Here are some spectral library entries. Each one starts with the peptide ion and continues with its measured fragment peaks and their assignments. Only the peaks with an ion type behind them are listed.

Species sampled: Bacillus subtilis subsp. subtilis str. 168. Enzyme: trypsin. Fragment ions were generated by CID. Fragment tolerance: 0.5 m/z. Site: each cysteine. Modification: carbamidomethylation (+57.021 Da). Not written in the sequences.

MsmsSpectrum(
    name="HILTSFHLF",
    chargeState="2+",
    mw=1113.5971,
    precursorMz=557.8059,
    moz=[223.21, 251.19, 279.16, 346.26, 364.32, 416.34, 418.81, 475.35, 548.84, 671.45, 699.46, 751.47, 818.48, 836.49, 846.60, 864.55, 865.61, 977.64],
    RelativeIntensity=[14, 22, 5, 9, 2, 5, 100, 76, 76, 2, 27, 12, 2, 22, 2, 74, 4, 11],
    assignment=["a2", "b2", "y2", "b3-H2O", "b3", "y3", "b7 2+", "b8 2+", "precursor-H2O 2+", "a6", "b6", "y6", "b7-H2O", "b7", "y7-H2O", "y7", "y7 isotope", "y8"]
)
P(correct): 99%